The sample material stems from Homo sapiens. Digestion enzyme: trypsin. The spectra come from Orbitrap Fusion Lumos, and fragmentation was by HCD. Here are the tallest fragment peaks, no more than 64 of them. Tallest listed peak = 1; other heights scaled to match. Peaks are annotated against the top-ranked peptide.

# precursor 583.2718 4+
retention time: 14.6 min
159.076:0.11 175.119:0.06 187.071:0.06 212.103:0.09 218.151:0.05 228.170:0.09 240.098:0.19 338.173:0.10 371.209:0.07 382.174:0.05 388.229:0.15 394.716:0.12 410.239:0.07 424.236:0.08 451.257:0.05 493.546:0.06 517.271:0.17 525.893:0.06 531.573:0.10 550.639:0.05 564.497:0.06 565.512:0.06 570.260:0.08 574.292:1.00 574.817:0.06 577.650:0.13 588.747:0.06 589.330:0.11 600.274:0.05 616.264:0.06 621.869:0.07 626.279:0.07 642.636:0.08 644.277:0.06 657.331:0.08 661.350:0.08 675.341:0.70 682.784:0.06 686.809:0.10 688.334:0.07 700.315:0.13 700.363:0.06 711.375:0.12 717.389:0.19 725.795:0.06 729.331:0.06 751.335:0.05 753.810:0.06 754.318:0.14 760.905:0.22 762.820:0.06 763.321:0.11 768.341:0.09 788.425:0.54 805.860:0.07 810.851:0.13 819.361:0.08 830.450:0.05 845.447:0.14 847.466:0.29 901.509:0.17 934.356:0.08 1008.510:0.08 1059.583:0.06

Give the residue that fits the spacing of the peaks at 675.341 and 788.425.
The interval measures 113.084 and matches leucine or isoleucine (L/I), residue mass 113.084.

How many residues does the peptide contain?
18 residues long.

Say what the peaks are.
175.12 -> y1 +R; 388.23 -> y3 +NV; 517.27 -> y4 +E; 574.29 -> y5 +G; 675.34 -> y6 +T; 338.17 -> y6++; 788.43 -> y7 +I; 394.72 -> y7++; 845.45 -> y8 +G; 1008.51 -> y9 +Y; 642.64 -> y15+++; 657.33 -> y6-H2O; 240.10 -> b2-H2O; 934.36 -> b7-H2O; 588.75 -> b8-H2O++; 762.82 -> b11-H2O++; 819.36 -> b12-H2O++; 159.08 -> int TG; 187.07 -> int GE

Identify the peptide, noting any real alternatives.
EQFYHSC(+57.02)K(+114.04)QYGITGENVR
Est. probability: 0.99

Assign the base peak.
The peak at m/z 574.292 belongs to y5, i.e. the last 5 residues (GENVR), charge 1+.

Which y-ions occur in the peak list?
y1, y3, y4, y5, y6, y7, y8, y9 and y15.